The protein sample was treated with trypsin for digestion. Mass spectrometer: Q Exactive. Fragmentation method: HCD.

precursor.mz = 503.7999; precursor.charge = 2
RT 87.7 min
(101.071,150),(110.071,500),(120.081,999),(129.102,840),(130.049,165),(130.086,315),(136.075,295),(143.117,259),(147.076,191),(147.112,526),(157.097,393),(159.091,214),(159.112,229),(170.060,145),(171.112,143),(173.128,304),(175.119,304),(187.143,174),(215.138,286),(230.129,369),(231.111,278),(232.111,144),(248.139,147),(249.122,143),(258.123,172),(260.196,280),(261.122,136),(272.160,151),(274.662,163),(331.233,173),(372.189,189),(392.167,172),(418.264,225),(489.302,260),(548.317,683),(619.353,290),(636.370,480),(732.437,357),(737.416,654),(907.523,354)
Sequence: VGLTFASALK (0.99)
Modified residues: none
Formula: C47H79N11O13
Theoretical neutral mass: 1005.5859 Da
Error: -0.6 ppm
Bonds covered: 9 of 9
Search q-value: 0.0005
Neutral mass: 1005.585 Da
Stretches of unproven order: none
Explained peaks: 147.112 y1, 260.196 y2, 331.233 y3, 418.264 y4, 489.302 y5, 636.370 y6, 737.416 y7, 907.523 y9, 157.097 b2, 130.086 y1-NH3, 129.102 a2, 143.117 int GL-CO, 171.112 int GL, 187.143 int LT-CO, 215.138 int LT, 231.111 int TF-H2O, 249.122 int TF, 272.160 int GLT, 120.081 imm F